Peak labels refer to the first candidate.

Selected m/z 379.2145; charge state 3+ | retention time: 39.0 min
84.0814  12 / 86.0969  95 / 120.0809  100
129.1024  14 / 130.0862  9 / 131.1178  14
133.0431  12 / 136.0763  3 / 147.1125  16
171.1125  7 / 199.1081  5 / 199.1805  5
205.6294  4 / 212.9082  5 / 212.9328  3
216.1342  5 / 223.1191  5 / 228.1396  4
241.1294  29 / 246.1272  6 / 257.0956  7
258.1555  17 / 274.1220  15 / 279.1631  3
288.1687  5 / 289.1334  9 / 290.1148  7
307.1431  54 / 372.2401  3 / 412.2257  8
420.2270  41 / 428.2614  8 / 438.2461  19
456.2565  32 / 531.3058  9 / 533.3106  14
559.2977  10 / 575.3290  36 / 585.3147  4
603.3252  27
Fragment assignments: y1 +K at 147.1125 | y2 +C[+57.0215] at 307.1431 | y3 +L at 420.2270 | y4 +I at 533.3106 | b2 +TR at 258.1555 | b4 +PT at 456.2565 | b5 +F at 603.3252 | y1-H2O at 129.1024 | y1-NH3 at 130.0862 | y2-H2O at 289.1334 | y2-NH3 at 290.1148 | b2-NH3 at 241.1294 | b4-H2O at 438.2461 | b5-H2O at 585.3147 | a4 at 428.2614 | a5 at 575.3290 | internal PT-CO at 171.1125 | internal PT at 199.1081 | internal LC[+57.0215]-CO at 246.1272 | internal LC[+57.0215] at 274.1220 | K-NH3 immonium at 84.0814 | L/I immonium at 86.0969 | F immonium at 120.0809 | C(cam) immonium at 133.0431
Shortlist: {"TRPTFILC[+57.0215]K": "very strong, 99%"}
PTMs: carbamidomethylation on C8 | Explained intensity: 86% | Protein match: Transglutaminase-like domain-containing protein (DPMN_165243, A0A9D4EVQ6) | Location: 396-404

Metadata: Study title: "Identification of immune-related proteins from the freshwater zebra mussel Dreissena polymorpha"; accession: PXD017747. The sample analysed here came from Dreissena polymorpha. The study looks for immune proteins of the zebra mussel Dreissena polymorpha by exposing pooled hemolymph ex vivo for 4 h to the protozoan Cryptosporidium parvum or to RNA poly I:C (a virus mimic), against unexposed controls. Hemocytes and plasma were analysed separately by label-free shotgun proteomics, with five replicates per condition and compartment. Enzymatic digestion was performed using trypsin. MS instrument: Q Exactive HF.